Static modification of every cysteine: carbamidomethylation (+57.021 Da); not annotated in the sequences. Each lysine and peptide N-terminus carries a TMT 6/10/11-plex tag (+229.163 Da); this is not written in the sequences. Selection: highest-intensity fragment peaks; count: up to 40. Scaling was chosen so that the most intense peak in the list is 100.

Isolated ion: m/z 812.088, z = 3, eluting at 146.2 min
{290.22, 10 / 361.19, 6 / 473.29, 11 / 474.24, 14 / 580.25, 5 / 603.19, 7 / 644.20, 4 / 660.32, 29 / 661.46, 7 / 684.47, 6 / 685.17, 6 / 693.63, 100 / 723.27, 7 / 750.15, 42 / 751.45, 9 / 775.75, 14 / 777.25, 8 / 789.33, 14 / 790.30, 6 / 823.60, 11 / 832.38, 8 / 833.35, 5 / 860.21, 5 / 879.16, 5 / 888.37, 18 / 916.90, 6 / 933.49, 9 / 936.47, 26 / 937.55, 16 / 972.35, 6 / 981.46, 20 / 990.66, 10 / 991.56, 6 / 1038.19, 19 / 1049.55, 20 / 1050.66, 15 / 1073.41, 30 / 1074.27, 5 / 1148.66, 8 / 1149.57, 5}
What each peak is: 290.22 y2 +DR, 361.19 y3 +A, 474.24 y4 +L, 603.19 y5 +E, 660.32 y6 +G, 789.33 y7 +E, 936.47 y8 +F, 1049.55 y9 +I, 1148.66 y10 +V, 751.45 y14^2, 473.29 b3 +AAT, 832.38 b6 +PDF, 933.49 b7 +T, 990.66 b8 +G, 693.63 b12^2, 750.15 b13^2 +I, 823.60 b14^2 +F, 888.37 b15^2 +E, 1073.41 b19^2, 684.47 b12-H2O^2, 879.16 b15-H2O^2, 981.46 y18^2 or b17^2, 661.46 y6 isotope, 790.30 y7 isotope, 833.35 b6 isotope, 937.55 y8 isotope, 991.56 b8 isotope, 1050.66 y9 isotope, 1149.57 y10 isotope
Assignment: AATPDFTGPAQVIFEGELADR (0.99)
Modified residues: only the fixed ones
Calculated mass: 2433.2379 Da
Share of listed intensity explained: 85%
Backbone bonds with an ion: 13 of 20
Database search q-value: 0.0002
Protein's organism: Paratrimastix pyriformis
Observed mass: 2433.242 Da
Residues whose order the peaks leave open: A1-T3, P4-F6, P9-Q11, D20-R21

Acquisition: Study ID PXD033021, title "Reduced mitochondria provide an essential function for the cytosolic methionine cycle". The sample material stems from Paratrimastix pyriformis. Sample details: material: cells; tmt channels: differential centrifugation subcellular fractions (LOPIT). enzyme=trypsin. Fragment spectra were generated by CID and measured on Orbitrap Fusion. Fragment m/z values are accurate only to about 0.5.